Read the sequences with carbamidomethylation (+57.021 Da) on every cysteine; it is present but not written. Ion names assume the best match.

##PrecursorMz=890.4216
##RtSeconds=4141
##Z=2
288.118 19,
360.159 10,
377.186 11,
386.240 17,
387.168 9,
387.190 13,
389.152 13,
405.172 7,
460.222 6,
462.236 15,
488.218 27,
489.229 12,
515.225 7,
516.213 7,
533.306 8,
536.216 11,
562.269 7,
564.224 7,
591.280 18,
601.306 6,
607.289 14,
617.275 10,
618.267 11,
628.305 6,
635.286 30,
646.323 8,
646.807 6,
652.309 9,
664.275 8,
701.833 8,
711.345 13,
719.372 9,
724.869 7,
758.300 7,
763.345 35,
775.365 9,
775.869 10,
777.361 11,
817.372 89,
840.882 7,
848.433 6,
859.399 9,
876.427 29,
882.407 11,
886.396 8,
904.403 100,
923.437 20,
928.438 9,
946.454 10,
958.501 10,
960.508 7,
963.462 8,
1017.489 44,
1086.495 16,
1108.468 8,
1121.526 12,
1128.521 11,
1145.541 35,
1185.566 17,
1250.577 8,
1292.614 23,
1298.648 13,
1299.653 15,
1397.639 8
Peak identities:
904.40 → y7
817.37 → y6
1017.49 → y8
763.35 → b6
1145.54 → y9
635.29 → b5
876.43 → b7
488.22 → b4
1292.61 → y10
591.28 → y4
462.24 → y3
607.29 → a5
389.15 → int. MEQ
1128.52 → y9-NH3
536.22 → int. MEQF
618.27 → b5-NH3
775.87 → y12²⁺ 13C
617.28 → b5-H2O
360.16 → b3
859.40 → b7-NH3
775.37 → y12²⁺
701.83 → y11-H2O²⁺
886.40 → y7-H2O
963.46 → b8
840.88 → y13²⁺
848.43 → a7
460.22 → a4
646.81 → y10²⁺
Best match: VMEQFQLSPEEWEK
P(correct): 0.99
Mods: none; Chemical formula: C80H118N18O26S; Theoretical neutral mass: 1778.8185 Da

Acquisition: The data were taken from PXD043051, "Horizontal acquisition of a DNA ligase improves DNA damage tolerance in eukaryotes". Species of origin: Adineta vaga. The sample: material: whole animal soluble protein extract. Proteins were proteolysed with trypsin. Measured on timsTOF Pro.